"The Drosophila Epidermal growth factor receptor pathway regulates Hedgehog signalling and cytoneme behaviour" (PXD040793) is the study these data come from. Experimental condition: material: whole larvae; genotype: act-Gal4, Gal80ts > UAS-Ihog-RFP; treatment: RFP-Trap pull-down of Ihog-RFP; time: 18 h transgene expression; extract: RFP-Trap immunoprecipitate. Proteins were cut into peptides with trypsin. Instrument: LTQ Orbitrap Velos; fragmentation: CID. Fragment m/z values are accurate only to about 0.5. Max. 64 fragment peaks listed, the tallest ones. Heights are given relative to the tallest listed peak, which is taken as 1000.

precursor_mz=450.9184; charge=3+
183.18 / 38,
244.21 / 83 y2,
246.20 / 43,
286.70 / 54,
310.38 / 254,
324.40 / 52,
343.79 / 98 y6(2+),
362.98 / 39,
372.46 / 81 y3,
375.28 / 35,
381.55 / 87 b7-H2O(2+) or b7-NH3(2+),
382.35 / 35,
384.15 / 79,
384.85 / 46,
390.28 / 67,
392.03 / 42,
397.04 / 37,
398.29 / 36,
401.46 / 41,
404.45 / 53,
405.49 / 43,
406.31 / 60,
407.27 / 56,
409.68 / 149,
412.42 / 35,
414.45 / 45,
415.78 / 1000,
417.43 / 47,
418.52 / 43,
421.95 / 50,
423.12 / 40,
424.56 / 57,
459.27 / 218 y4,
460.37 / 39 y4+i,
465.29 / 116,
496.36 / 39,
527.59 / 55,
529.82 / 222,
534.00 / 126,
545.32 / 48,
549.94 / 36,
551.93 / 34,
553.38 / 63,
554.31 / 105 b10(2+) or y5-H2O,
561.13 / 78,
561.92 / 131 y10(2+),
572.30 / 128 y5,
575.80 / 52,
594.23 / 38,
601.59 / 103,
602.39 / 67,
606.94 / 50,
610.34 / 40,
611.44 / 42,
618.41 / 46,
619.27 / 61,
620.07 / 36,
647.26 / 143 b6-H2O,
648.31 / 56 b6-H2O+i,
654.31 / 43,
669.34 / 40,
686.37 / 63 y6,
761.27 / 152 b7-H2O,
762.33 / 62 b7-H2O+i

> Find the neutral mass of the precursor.
A neutral mass of 1349.733 Da follows from (m/z − 1.00728) × 3.

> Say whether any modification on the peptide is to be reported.
No, there is none to report.

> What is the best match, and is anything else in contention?
EVDHAINLSKPK [99%]

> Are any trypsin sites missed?
It has none.

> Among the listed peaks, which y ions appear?
y2, y3, y4, y5, y6 and y10.